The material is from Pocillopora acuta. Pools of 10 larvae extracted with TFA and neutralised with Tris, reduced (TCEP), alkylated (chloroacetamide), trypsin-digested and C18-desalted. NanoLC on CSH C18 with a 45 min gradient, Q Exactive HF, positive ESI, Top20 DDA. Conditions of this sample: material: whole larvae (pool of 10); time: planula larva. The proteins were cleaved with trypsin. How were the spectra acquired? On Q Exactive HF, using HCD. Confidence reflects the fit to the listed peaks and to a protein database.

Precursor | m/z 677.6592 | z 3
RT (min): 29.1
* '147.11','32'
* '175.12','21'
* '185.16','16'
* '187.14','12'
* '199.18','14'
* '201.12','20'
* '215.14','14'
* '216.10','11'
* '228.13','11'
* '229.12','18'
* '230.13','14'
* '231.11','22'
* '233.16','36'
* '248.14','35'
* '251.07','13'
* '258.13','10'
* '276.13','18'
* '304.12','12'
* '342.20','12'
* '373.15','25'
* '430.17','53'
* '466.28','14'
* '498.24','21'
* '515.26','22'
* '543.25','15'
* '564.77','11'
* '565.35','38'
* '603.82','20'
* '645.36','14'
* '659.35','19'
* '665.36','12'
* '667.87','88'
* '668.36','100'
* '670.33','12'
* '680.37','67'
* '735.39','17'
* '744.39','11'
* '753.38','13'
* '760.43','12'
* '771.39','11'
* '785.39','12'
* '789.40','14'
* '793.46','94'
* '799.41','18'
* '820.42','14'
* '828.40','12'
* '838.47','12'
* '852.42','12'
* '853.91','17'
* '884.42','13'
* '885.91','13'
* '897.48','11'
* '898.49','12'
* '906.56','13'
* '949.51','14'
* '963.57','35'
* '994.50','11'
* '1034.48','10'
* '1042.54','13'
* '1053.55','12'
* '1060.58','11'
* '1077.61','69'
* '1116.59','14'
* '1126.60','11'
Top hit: FISDYRDHISFINEM(+15.99)K
P(correct): 90%
Could also be: n/a
Modified residues: oxidation on M15
Molecular formula: C91H135N23O28S
Theoretical neutral mass: 2029.9568 Da
Explained intensity: 10%
Bond coverage: 4 of 15
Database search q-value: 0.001
Peak annotations: 147.11 y1; 884.42 y7; 885.91 y14++; 1034.48 b8; 820.42 y7-CH4SO; 853.91 y14-CH4SO++; 233.16 a2